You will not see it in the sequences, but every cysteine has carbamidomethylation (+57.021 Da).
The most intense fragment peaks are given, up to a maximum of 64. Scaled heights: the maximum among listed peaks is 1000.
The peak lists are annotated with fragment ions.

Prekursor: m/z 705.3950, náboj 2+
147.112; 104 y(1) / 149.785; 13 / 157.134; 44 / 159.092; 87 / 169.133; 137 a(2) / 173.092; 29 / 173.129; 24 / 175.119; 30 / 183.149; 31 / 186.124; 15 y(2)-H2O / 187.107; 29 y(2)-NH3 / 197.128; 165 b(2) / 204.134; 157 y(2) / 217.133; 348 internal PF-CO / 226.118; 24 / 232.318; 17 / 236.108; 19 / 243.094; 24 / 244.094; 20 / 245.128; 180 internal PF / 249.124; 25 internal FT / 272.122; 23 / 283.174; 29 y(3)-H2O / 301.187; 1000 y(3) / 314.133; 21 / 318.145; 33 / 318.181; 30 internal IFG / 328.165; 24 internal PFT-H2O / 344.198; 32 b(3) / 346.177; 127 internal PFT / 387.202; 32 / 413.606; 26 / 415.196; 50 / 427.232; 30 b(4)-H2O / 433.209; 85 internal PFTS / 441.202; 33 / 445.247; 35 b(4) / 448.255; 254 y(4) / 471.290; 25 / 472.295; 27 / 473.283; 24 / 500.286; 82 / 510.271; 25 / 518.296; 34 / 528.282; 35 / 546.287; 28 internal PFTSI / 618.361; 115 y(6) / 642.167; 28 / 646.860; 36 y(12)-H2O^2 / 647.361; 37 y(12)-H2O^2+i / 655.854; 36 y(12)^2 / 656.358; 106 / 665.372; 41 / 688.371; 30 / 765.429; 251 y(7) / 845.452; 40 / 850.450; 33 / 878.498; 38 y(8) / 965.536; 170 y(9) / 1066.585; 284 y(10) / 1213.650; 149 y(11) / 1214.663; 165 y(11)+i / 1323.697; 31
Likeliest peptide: VPFTSIFGLFPGK (0.50); or VPFTSLFGLFPGK (0.50)
These differ only by I and L, which have the same mass.
Precursor neutral mass: 1408.775 Da

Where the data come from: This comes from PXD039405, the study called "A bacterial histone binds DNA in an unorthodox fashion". Conditions of this sample: organism: Bdellovibrio bacteriovorus; material: cells; extract: whole cell extract; method: Q Exactive, HCD, 120 min gradient. Digest: trypsin. Precursors were fragmented using HCD.